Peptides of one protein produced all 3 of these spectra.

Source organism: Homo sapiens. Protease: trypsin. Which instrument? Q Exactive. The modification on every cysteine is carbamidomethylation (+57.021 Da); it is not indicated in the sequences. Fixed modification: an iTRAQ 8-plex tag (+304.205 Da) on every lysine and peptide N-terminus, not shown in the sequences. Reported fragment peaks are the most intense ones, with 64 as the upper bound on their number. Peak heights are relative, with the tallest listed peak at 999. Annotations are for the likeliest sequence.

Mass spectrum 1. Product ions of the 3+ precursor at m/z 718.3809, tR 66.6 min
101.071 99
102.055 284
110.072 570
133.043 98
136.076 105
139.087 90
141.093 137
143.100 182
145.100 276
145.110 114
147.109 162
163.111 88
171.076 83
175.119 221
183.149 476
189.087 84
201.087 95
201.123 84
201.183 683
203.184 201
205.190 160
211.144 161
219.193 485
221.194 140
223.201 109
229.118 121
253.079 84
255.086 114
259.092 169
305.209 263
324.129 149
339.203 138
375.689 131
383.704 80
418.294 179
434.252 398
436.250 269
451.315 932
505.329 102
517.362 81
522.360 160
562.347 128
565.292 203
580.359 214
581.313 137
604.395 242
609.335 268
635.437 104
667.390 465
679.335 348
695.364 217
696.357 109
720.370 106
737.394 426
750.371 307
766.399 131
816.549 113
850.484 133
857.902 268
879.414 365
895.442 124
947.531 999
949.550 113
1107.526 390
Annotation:
y1 +R	175.119
y5	609.335
y6 +Q	737.394
y7 +I	850.484
y8 +P	947.531
y10(2+) +DV	581.313
b1 +M	436.250
b2 +E	565.292
b3 +N	679.335
b4 +A	750.371
b5 +E	879.414
b7 +LD	1107.526
y6-NH3	720.370
internal PIQ	339.203
Imm-Q	101.071
Imm-E	102.055
intact tag	305.209
Top candidate: MENAELDVPIQSVFTR [99%]
Probable second peptide in the scan: EFNAETFTFHADICTLSEK (4+, m/z 717.86): y1 451.315, y2 580.359, y3 667.390, b3 695.364, b4 766.399, b5 895.442

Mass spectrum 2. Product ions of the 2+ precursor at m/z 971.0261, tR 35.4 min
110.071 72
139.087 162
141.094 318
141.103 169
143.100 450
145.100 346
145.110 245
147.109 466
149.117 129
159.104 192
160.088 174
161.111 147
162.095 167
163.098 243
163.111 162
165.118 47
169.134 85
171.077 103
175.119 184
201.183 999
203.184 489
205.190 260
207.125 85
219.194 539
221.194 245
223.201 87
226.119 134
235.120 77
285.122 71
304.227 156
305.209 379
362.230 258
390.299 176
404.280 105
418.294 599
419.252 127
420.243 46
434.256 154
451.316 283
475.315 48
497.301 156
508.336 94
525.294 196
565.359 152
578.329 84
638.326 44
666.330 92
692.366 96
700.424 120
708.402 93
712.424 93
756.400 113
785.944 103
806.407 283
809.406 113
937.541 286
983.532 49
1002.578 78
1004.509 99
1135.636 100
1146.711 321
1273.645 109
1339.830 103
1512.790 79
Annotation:
y1 +K	451.316
y2 +G	508.336
y3 +G	565.359
y4 +F	712.424
y6 +PQ	937.541
y8 +PT	1135.636
b1 +L	418.294
b2 +C	578.329
b3 +N	692.366
b4 +N	806.407
b6 +PT	1004.509
a1	390.299
intact tag	305.209
Top candidate: LCNNPTPQFGGK [99%]

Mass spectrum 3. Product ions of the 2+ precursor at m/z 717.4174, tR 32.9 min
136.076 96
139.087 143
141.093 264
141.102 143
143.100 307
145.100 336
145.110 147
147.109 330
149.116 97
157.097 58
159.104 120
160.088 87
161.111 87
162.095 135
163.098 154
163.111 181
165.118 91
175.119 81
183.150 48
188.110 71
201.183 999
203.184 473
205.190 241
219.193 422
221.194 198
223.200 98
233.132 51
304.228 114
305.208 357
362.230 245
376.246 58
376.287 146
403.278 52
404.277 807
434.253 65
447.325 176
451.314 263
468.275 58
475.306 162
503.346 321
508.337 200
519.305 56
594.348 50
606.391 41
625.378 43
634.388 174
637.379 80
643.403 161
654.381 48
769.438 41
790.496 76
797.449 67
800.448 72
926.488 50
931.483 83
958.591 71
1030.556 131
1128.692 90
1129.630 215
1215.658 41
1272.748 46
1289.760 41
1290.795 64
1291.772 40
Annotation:
y1 +K	451.314
y2 +G	508.337
y3 +E	637.379
y4 +Y	800.448
y5 +M	931.483
y6 +V	1030.556
b1 +V	404.277
b2 +V	503.346
b3 +M	634.388
b4 +Y	797.449
b5 +E	926.488
a1	376.287
a3	606.391
Imm-Y	136.076
Top candidate: VVMYEGK [99%]

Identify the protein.
Thrombospondin-1 (THBS1, P07996).

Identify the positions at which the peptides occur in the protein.
MENAELDVPIQSVFTR (174-189), LCNNPTPQFGGK (518-529), VVMYEGK (1123-1129).

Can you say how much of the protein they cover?
35 out of 1170 residues (3%).